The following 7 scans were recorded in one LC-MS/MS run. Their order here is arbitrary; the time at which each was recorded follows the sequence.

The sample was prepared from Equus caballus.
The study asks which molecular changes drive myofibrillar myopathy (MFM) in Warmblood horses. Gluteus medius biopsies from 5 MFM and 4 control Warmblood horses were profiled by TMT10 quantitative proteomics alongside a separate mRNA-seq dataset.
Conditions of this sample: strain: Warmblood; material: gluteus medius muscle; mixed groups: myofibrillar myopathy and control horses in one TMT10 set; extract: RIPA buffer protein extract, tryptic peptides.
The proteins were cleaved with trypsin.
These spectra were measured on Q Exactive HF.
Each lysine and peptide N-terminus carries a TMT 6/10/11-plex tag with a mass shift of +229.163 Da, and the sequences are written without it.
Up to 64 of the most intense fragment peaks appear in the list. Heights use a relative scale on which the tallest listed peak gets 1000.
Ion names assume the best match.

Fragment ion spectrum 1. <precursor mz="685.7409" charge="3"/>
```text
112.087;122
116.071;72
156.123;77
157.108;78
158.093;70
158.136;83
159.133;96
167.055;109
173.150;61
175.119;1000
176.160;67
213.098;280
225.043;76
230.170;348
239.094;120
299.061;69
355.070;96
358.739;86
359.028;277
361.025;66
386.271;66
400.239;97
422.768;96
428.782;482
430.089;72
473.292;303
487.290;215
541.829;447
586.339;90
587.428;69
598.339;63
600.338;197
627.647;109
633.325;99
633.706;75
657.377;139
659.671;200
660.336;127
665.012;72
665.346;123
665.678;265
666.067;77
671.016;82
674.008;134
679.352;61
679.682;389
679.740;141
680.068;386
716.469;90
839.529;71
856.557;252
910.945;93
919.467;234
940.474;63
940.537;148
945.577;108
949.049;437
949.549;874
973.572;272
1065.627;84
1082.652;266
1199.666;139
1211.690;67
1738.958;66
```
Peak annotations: imm. R-NH3 at 112.087 | y1-H2O at 157.108 | y1-NH3 at 158.093 | y1 at 175.119 | whole tag at 230.170 | b2++ at 358.739 | b3++ at 422.768 | y5++ at 428.782 | b4++ at 487.290 | y7++ at 541.829 | b1 at 587.428 | b6++ at 600.338 | p-H2O+++ at 679.740 | p-NH3+++ at 680.068 | b2 at 716.469 | y5-NH3 at 839.529 | y5 at 856.557 | a4 at 945.577 | b4 at 973.572 | y7-NH3 at 1065.627 | y7 at 1082.652 | b6 at 1199.666 | y8 at 1211.690
Assignment: KEQEPEPVKQR
Est. probability: 99%
Next best: none found
RT: 30.2 min

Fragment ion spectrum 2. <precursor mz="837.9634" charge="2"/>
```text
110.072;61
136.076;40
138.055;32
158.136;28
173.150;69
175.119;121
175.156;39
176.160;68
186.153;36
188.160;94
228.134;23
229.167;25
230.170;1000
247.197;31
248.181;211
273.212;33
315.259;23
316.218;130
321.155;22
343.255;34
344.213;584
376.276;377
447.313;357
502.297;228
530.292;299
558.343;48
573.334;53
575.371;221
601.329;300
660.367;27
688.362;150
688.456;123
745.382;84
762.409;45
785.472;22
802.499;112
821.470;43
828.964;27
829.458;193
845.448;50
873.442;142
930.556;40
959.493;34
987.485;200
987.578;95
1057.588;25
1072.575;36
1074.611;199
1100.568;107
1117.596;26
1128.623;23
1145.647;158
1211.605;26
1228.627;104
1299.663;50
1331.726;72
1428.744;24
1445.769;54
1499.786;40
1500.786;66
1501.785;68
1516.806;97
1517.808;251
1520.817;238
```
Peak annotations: internal-NL at 228.134 | whole tag at 230.170 | a1 at 316.218 | b1 at 344.213 | y1 at 376.276 | y2 at 447.313 | a2 at 502.297 | b2 at 530.292 | y3-NH3 at 558.343 | y3 at 575.371 | b3 at 601.329 | a4 at 660.367 | b4 at 688.362 | y4 at 688.456 | b5 at 745.382 | y5-NH3 at 785.472 | y5 at 802.499 | p-H2O++ at 828.964 | p-NH3++ at 829.458 | a6 at 845.448 | b6 at 873.442 | y6 at 930.556 | a7 at 959.493 | b7 at 987.485 | y7 at 987.578 | y8-NH3 at 1057.588 | a8 at 1072.575 | y8 at 1074.611 | b8 at 1100.568 | y9-NH3 at 1128.623 | y9 at 1145.647 | b9-NH3 at 1211.605 | b9 at 1228.627 | b10 at 1299.663 | y10 at 1331.726
Assignment: NWASGQNLQAK
Est. probability: 99%
Next best: none found
RT: 51.7 min

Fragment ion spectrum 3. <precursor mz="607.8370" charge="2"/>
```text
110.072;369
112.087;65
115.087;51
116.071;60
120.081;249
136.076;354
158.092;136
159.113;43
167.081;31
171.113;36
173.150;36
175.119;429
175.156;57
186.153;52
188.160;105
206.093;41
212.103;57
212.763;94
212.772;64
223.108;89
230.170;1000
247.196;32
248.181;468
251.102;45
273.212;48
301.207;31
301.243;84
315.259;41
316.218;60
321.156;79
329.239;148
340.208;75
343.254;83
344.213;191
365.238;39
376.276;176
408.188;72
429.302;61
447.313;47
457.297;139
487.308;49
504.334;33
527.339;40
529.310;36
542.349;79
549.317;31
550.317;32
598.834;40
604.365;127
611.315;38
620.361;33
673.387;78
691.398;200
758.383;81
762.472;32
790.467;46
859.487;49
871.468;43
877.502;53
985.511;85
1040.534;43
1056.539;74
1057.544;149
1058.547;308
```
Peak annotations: imm. R-NH3 at 112.087 | imm. F at 120.081 | imm. Y at 136.076 | y1-NH3 at 158.092 | y1 at 175.119 | whole tag at 230.170 | a1 at 316.218 | y2-NH3 at 321.156 | b1 at 344.213 | y3-NH3 at 408.188 | a2 at 429.302 | b2 at 457.297 | p-H2O++ at 598.834 | b3 at 604.365 | y5 at 611.315 | b4-H2O at 673.387 | b4 at 691.398 | y6 at 758.383 | a5 at 762.472 | b5 at 790.467 | b6-H2O at 859.487 | y7 at 871.468 | b6 at 877.502
Assignment: NLFSVSYR
Est. probability: 99%
Next best: none found
RT: 63.3 min

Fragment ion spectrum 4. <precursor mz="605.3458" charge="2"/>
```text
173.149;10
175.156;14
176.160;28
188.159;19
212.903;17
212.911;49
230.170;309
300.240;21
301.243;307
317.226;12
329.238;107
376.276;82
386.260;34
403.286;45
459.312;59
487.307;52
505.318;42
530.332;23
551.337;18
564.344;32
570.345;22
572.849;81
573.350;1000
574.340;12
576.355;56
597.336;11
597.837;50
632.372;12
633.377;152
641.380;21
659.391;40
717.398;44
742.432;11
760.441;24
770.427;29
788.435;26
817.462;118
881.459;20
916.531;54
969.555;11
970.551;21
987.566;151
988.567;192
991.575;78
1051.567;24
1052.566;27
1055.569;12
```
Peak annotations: whole tag at 230.170 | a1 at 301.243 | b1 at 329.238 | y1 at 376.276 | b2 at 386.260 | a3 at 459.312 | b3 at 487.307 | y2 at 505.318 | b4-CH4SO at 570.345 | p-CH4SO++ at 573.350 | y3 at 576.355 | b5-CH4SO at 641.380 | y4-CH4SO at 659.391 | y5-CH4SO at 760.441 | b6-CH4SO at 770.427 | y6-CH4SO at 817.462 | y6 at 881.459
Assignment: VGTM(+15.99)AEK
Est. probability: 99%
Next best: none found
RT: 32.6 min

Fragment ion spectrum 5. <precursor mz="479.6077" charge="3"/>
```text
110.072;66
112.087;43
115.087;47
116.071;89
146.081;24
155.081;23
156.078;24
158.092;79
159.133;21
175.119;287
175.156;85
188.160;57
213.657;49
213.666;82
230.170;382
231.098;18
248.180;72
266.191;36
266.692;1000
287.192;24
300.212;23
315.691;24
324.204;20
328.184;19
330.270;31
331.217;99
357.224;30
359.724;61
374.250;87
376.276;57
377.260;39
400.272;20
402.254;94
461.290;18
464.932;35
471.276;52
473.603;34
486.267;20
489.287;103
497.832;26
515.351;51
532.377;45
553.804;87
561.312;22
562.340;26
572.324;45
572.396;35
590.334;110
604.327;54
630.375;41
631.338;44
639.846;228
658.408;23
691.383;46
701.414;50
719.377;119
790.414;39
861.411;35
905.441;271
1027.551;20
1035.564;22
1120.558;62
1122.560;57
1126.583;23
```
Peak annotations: imm. R-NH3 at 112.087 | y1-NH3 at 158.092 | y1 at 175.119 | whole tag at 230.170 | internal-TE at 231.098 | y2++ at 266.692 | y3-NH3++ at 315.691 | y3++ at 324.204 | b1 at 331.217 | y4++ at 359.724 | b2 at 402.254 | a3 at 461.290 | b3-H2O at 471.276 | p-H2O+++ at 473.603 | b3 at 489.287 | y2-NH3 at 515.351 | y2 at 532.377 | y8++ at 553.804 | a4 at 562.340 | b4-H2O at 572.324 | b4 at 590.334 | y3-NH3 at 630.375 | a5 at 691.383 | y4-NH3 at 701.414 | b5 at 719.377 | b6 at 790.414 | b7 at 905.441 | y7 at 1035.564
Assignment: TASTEADKR
Est. probability: 99%
Next best: none found
RT: 22.6 min

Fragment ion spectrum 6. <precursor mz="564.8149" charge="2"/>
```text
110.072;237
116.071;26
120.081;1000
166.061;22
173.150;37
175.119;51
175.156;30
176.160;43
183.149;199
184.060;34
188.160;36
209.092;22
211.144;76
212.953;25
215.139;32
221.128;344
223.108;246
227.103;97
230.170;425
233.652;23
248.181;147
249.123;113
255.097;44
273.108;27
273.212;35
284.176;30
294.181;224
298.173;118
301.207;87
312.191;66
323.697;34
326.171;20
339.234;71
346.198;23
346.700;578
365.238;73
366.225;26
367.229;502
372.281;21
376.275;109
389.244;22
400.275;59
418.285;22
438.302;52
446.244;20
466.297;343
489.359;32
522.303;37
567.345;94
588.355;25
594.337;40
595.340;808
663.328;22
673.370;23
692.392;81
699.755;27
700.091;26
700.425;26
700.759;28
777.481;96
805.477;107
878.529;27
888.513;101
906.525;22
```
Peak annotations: imm. H at 110.072 | imm. F at 120.081 | internal-PL-CO at 183.149 | internal-EP-H2O at 209.092 | internal-PL at 211.144 | internal-LT at 215.139 | internal-TF-CO at 221.128 | y2 at 223.108 | internal-EP at 227.103 | whole tag at 230.170 | internal-TF at 249.123 | internal-PLT-H2O at 294.181 | internal-PLT at 312.191 | internal-VEP at 326.171 | a1 at 339.234 | b4++ at 346.700 | b1 at 367.229 | a2 at 438.302 | b2 at 466.297 | a3 at 567.345 | b3 at 595.340 | y6 at 663.328 | b4 at 692.392 | a5 at 777.481 | b5 at 805.477 | a6 at 878.529 | b6-H2O at 888.513 | b6 at 906.525
Assignment: HVEPLTFG
Est. probability: 99%
Next best: none found
RT: 56.6 min

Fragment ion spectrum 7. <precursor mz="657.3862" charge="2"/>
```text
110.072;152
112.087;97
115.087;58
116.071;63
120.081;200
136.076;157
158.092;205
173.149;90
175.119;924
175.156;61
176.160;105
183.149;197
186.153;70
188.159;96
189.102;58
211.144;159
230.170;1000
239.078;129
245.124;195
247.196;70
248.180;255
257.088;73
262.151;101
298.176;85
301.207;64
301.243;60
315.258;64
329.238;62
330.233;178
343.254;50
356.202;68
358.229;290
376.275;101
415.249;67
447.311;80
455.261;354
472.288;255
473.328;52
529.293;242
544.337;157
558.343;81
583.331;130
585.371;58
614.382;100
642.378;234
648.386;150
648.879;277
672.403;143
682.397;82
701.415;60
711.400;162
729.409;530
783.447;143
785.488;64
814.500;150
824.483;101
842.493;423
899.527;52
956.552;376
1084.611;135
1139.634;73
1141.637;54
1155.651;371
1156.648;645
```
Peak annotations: imm. R-NH3 at 112.087 | y1-NH3 at 158.092 | y1 at 175.119 | internal-LP-CO at 183.149 | internal-LP at 211.144 | whole tag at 230.170 | y2-NH3 at 245.124 | y2 at 262.151 | internal-SLP at 298.176 | a1 at 330.233 | b1 at 358.229 | b2 at 415.249 | y4-NH3 at 455.261 | y4 at 472.288 | b3 at 529.293 | y5 at 585.371 | a4 at 614.382 | b4 at 642.378 | p-H2O++ at 648.386 | p-NH3++ at 648.879 | y6 at 672.403 | a5 at 701.415 | b5-H2O at 711.400 | b5 at 729.409 | y7 at 785.488 | a6 at 814.500 | b6-H2O at 824.483 | b6 at 842.493 | y8 at 899.527 | y9 at 956.552
Assignment: QGNLSLPLSR
Est. probability: 99%
Next best: none found
RT: 55.2 min